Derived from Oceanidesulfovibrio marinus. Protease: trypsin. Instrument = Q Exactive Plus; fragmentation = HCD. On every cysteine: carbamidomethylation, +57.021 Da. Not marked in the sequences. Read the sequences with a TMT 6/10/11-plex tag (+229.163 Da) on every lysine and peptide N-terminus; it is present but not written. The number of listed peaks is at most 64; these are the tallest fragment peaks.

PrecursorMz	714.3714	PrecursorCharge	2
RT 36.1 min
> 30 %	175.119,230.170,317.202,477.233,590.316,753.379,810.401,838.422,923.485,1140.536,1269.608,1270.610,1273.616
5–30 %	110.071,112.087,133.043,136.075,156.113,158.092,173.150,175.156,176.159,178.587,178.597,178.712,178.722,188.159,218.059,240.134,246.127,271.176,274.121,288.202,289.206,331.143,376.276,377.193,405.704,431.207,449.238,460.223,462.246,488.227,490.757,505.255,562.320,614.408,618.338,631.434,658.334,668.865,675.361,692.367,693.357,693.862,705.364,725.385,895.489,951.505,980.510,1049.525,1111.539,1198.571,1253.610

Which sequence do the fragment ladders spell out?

Precursor at m/z 714.3714 and 2+, hence neutral mass 1426.728 Da.

The y ions, taken from the C-terminus, build up from water plus a proton (19.018):
y1 175.119: +156.101 = R
y2 288.202: +113.083 = L/I
y4 505.255: +217.053 = tentatively C(+57.02) + G, order unknown
y5 618.338: +113.083 = L/I
y6 675.361: +57.023 = G
y7 838.422: +163.061 = Y
y8 951.505: +113.083 = L/I
y9 1111.539: +160.034 = C(+57.02)
From the last y ion up to MH+: 316.20 = S with the terminal +229.16

b ladder as read from the N-terminus, with a proton (1.007) as the base:
b1 317.202: +316.195 = S with the terminal +229.16
b2 477.233: +160.031 = C(+57.02)
b3 590.316: +113.083 = L/I
b4 753.379: +163.063 = Y
b5 810.401: +57.022 = G
b6 923.485: +113.084 = L/I
b7 980.510: +57.025 = G
b8 1140.536: +160.026 = C(+57.02)
b9 1253.610: +113.074 = L/I
From the final b ion to the full peptide (MH+, water subtracted): 156.11 = R

Result: SCIYGLGCLR, 1426.726 Da (calculated). Caveat: nothing in these steps tells L from I.

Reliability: firm
Peak annotations:
112.09 R-NH3 immonium
133.04 C(cam) immonium
136.08 Y immonium
158.09 y1-NH3
175.12 y1
218.06 int GC
230.17 intact tag
246.13 int CI-CO
271.18 y2-NH3
274.12 int CI
288.20 y2
289.21 a1
317.20 b1
331.14 int LGC
431.21 y3-NH3
449.24 a2
477.23 b2
488.23 y4-NH3
505.26 y4
562.32 a3
590.32 b3
618.34 y5
658.33 y6-NH3
675.36 y6
705.36 precursor-H2O++
725.39 a4
753.38 b4
810.40 b5
838.42 y7
895.49 a6
923.49 b6
951.51 y8
980.51 b7
1111.54 y9
1140.54 b8
1253.61 b9